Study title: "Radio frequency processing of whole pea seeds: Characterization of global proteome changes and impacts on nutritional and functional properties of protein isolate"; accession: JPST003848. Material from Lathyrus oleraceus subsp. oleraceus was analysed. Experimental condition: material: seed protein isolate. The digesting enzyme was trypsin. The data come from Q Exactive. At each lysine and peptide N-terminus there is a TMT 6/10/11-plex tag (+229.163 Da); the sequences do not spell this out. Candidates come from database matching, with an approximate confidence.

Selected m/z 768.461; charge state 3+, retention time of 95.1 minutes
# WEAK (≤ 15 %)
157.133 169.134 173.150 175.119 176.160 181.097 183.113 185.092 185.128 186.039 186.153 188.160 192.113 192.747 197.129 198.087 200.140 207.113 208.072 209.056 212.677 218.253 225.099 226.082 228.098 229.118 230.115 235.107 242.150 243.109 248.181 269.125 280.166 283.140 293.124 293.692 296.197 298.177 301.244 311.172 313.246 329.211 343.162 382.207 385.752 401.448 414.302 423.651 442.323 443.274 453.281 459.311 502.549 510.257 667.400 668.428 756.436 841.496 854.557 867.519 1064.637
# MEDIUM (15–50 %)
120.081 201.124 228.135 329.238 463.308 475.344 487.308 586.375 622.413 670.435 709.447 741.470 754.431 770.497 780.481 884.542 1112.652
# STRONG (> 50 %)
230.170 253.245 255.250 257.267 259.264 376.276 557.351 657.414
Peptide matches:
1. SGLVALNLDLAQVASFVK - secure, 99%
PTMs: only the fixed ones | Elemental formula: C100[13C]8H181N23[15N]2O29 | Calculated monoisotopic mass: 2302.3666 Da | Bond coverage: 11 of 17 | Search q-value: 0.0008 | Neutral mass: 2302.361 Da | Order not fixed by the main ion series: S1-L3, L8-D9, L10-V13
What each peak is: 230.170 -> tag ion; 657.414 -> b(5)+; 376.276 -> y(1)+; 884.542 -> b(7)+; 586.375 -> b(4)+; 120.081 -> immonium F; 487.308 -> b(3)+; 1112.652 -> b(9)+; 475.344 -> y(2)+; 709.447 -> y(4)+; 780.481 -> y(5)+; 770.497 -> b(6)+; 622.413 -> y(3)+; 867.519 -> b(7)-NH3+; 459.311 -> a(3)+; 343.162 -> internal NLD